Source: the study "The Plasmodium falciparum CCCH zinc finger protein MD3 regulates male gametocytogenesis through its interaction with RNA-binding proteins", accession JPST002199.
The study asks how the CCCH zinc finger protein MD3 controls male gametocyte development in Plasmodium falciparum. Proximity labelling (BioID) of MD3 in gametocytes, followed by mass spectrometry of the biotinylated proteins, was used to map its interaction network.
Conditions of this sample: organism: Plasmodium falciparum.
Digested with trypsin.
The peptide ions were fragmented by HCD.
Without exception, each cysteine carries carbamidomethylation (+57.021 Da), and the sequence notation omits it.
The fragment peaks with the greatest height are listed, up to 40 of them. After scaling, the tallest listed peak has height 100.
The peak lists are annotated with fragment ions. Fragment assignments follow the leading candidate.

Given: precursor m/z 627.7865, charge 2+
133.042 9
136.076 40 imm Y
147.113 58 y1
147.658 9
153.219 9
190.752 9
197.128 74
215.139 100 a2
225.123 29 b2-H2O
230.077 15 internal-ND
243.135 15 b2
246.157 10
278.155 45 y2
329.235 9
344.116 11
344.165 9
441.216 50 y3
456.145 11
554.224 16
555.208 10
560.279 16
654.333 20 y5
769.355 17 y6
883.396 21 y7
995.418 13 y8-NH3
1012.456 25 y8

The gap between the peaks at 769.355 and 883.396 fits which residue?
A residue mass of 114.043, that of asparagine (N), matches the observed gap of 114.041.

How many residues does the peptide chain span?
Residue count: 10.

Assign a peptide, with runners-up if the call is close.
ELENDNVYMK (confidence 0.99)